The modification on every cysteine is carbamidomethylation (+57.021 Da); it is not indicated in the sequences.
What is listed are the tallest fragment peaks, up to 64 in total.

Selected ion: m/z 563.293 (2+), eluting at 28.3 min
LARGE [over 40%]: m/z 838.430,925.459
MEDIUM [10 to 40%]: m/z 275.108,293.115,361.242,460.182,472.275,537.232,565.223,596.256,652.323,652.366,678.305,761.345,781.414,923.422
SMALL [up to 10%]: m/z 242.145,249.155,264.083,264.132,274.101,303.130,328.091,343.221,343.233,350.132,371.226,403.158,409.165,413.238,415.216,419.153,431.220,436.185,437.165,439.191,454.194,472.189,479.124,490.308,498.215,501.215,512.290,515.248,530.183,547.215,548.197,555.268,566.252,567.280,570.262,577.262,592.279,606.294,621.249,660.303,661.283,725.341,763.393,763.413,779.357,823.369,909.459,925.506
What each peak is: 361.242: y3 +LTK | 652.366: y5 +YQ | 781.414: y6 +E | 838.430: y7 +G | 925.459: y8 +S | 343.233: y3-H2O | 472.275: y4-NH3 | 763.393: y6-H2O | 274.101: internal-SGE | 350.132: internal-GEY | 437.165: internal-SGEY
Top candidate: SISGEYQLTK
Estimated probability: 0.99
Modified residues: none; Chemical formula: C49H80N12O18; Monoisotopic mass: 1124.5714 Da; Share of listed intensity explained: 36%; Backbone bonds with an ion: 5 of 9; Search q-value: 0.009; Precursor neutral mass: 1124.571 Da; Stretches of unproven order: S1-I2, Y6-Q7, L8-K10

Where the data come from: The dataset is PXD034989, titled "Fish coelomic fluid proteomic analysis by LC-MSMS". Proteolytic enzyme: trypsin. For these measurements the instrument was timsTOF Pro.